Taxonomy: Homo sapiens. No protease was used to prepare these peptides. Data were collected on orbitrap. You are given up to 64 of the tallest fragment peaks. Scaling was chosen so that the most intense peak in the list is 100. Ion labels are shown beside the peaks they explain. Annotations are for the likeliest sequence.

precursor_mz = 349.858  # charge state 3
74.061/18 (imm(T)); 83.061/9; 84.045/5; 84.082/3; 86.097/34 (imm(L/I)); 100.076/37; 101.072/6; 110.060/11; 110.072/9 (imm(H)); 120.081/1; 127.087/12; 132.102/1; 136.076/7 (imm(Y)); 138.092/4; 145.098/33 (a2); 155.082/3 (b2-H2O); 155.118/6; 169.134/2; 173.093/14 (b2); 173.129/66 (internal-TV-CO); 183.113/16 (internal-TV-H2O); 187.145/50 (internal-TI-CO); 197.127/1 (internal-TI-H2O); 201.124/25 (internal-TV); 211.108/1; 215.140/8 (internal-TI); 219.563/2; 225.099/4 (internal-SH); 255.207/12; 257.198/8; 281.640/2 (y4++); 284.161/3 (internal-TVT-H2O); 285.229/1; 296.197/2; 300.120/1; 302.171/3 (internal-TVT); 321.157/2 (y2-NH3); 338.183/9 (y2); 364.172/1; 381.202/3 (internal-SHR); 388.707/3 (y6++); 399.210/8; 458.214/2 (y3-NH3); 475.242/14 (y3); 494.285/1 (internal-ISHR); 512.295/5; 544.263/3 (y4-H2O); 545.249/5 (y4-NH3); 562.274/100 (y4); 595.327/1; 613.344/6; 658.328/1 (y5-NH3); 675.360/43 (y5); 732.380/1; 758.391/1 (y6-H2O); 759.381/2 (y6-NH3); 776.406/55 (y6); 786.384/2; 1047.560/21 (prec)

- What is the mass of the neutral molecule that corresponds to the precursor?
  Computed: 1046.552 Da. Method: (m/z − 1.00728) × 3.

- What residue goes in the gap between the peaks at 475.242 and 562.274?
  The observed gap, 87.032, agrees with the residue mass of serine (S), 87.032.

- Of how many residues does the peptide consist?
  Number of residues: 9.

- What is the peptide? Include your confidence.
  1) ATVTISHRY, probability 99%

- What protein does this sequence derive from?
  Bifunctional methylenetetrahydrofolate dehydrogenase/cyclohydrolase, mitochondrial (MTHFD2, P13995), residues 226 to 234.

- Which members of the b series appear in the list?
  b2.

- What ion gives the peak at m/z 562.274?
  m/z 562.274 is due to y4, that is, the last 4 residues (SHRY), charge 1+.

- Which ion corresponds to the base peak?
  Peak m/z 562.274 -> y4: the last 4 residues (SHRY), charge 1+.